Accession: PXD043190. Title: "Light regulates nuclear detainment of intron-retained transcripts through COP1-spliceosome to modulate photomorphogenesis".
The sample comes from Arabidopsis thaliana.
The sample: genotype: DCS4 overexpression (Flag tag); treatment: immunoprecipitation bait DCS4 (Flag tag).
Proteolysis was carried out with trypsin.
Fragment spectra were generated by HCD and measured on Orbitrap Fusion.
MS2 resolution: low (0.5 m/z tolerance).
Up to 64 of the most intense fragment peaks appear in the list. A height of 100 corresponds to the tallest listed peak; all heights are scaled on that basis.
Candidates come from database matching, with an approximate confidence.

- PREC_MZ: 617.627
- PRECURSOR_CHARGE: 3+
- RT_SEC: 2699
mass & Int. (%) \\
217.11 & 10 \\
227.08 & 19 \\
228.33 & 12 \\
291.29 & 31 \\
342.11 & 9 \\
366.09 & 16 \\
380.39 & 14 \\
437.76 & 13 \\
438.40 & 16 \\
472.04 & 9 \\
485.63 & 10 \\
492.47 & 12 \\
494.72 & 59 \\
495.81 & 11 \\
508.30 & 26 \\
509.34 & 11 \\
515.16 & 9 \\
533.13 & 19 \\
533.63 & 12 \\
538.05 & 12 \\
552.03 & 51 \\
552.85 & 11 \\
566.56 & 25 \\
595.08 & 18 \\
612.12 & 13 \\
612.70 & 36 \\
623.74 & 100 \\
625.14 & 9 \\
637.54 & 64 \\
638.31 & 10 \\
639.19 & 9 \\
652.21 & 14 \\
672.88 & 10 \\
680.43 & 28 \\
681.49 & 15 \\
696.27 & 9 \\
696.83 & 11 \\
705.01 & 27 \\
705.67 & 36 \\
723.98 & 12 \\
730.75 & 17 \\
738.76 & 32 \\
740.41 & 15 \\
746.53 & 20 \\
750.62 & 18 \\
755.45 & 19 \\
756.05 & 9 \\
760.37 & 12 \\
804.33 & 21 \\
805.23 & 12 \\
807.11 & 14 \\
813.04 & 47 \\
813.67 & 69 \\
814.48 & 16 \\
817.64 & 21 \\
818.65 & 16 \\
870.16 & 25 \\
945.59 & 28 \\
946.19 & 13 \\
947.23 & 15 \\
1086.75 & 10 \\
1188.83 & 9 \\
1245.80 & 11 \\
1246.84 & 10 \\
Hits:
1) IIDTYGGWGAHGGGAFSGK (confidence 90%)
Modified residues: none | Chemical formula: C84H119N23O25 | Intensity explained: 32% | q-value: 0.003 | Precursor neutral mass: 1849.859 Da
Explained peaks:
ion	m/z
y3	291.29
y4	438.40
y6 or y12 2+	566.56
y13 2+	595.08
precursor-H2O 3+	612.12
y14 2+	623.74
y8	680.43
y8 isotope	681.49
y15 2+	705.01
y16 2+	755.45
y17 2+	813.04
y9	817.64
y11	945.59
y13	1188.83
y14	1245.80
y14 isotope	1246.84